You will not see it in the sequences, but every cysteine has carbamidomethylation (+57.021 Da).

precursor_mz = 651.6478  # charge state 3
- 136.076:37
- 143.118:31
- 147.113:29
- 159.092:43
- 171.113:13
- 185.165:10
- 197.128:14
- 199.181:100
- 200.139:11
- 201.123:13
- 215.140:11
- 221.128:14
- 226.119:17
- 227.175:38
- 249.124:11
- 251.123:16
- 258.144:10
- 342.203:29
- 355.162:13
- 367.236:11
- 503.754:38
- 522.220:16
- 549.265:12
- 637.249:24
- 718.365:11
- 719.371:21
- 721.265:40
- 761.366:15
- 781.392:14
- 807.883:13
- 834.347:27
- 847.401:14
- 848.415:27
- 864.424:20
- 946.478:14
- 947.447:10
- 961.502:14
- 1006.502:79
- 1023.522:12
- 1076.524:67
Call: MM[+15.9949]EQGQILPQEFNMLK, probability 0.60; M[+15.9949]MEQGQILPQEFNMLK, probability 0.25
Same sequence; the site is what is uncertain.
From protein: Uncharacterized protein (PSYICH_LOCUS1754, A0A9P0CJC7); Position in protein: 438-453
Peaks accounted for for the leading candidate:
y1 147.113
y6 781.392
y8 1006.502
y8^2 503.754
b6 721.265
b7 834.347
internal PQE 355.162

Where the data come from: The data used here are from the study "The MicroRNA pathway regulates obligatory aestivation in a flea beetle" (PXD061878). The sample was taken from Psylliodes chrysocephalus. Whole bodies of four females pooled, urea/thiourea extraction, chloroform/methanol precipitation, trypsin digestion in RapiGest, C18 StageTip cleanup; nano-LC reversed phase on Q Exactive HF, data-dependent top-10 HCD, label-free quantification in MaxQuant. Conditions of this sample: material: whole body, adult females (pool of 4). Digestion of the proteins employed trypsin. Which fragmentation method? HCD.